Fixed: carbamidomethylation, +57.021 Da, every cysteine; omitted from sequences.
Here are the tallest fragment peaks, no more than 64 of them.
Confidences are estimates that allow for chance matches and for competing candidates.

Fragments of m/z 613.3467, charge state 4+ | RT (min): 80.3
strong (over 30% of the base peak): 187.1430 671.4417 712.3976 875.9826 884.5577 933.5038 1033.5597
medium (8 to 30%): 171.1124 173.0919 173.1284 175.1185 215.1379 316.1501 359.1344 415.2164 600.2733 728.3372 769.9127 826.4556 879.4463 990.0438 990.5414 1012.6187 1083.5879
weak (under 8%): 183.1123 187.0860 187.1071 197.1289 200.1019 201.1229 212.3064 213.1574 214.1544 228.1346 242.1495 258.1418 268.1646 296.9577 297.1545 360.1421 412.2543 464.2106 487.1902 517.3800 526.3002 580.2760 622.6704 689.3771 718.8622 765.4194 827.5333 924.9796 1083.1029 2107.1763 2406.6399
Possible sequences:
* ITAVSLDVLDKRLFWIQYNR: 99%
PTMs: none
Elemental formula: C114H180N30O30
Bond coverage: 12 of 19
Organism: Homo sapiens
Observed mass: 2449.358 Da
Residues the ladder does not order: I1-T2, K11-F14, W15-I16, Q17-N19
Identified fragments: y1 (175.1185) | y4 (580.2760) | y6 (879.4463) | y10++ (712.3976) | y11++ (769.9127) | y12++ (826.4556) | y13++ (875.9826) | y14++ (933.5038) | y14+++ (622.6704) | y15++ (990.0438) | y16++ (1033.5597) | y16+++ (689.3771) | y17++ (1083.1029) | b2 (215.1379) | y14-NH3++ (924.9796) | b2-H2O (197.1289) | b3-H2O (268.1646) | a2 (187.1430) | internal AV (171.1124) | internal TA (173.0919) | internal SL-CO (173.1284) | internal SL-H2O (183.1123) | internal VS (187.1071) | internal SL (201.1229) | internal VL (213.1574) | internal IQ-CO (214.1544) | internal IQ (242.1495) | internal AVS (258.1418) | internal SLD (316.1501) | internal VSLD (415.2164) | y15++ isotope (990.5414)

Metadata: Biological source: Homo sapiens. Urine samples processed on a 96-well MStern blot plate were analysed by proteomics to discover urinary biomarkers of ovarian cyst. Sample details: material: urine; method: MStern blot, Q Exactive, 75 min gradient, DDA. Digestion was done with trypsin. Precursors were fragmented using HCD.